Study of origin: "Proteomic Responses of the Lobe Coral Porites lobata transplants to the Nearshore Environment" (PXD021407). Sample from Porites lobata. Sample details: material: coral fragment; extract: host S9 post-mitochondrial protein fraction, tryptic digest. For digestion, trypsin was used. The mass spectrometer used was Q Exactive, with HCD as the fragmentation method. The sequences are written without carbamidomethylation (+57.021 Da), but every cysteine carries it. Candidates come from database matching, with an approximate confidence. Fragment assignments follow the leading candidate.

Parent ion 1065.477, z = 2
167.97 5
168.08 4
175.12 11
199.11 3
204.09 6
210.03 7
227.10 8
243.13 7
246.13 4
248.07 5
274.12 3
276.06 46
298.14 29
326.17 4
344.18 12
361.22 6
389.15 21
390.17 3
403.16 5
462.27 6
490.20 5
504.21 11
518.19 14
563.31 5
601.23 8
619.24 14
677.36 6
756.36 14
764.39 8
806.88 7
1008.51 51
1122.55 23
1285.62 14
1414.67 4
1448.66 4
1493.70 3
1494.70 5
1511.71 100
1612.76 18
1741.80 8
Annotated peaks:
- 175.12: y1
- 199.11: int. TP
- 227.10: int. PE
- 243.13: int. LE
- 246.13: int. CL-CO
- 248.07: a2
- 274.12: int. CL
- 276.06: b2
- 326.17: int. LET-H2O
- 344.18: int. LET
- 361.22: y3
- 389.15: b3
- 403.16: int. CLE
- 462.27: y4
- 490.20: a4
- 504.21: int. CLET
- 518.19: b4
- 563.31: y5
- 601.23: b5-H2O
- 619.24: b5
- 677.36: y6
- 756.36: y13++
- 764.39: y7
- 806.88: y14++
- 1008.51: y9
- 1122.55: y10
- 1285.62: y11
- 1414.67: y12
- 1493.70: y13-H2O
- 1494.70: y13-NH3
- 1511.71: y13
- 1612.76: y14
- 1741.80: y15
Best hit: DCLETPEYNPFSNTTSVR (prob. 99%)
Modified residues: only the fixed ones | Calculated mass: 2128.9371 Da | Explained intensity: 89% | Bond coverage: 14 of 17 | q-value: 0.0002 | Organism: Porites lobata | Measured neutral mass: 2128.939 Da | Order not shown by the fragments: D1-C2, P10-F11, S16-V17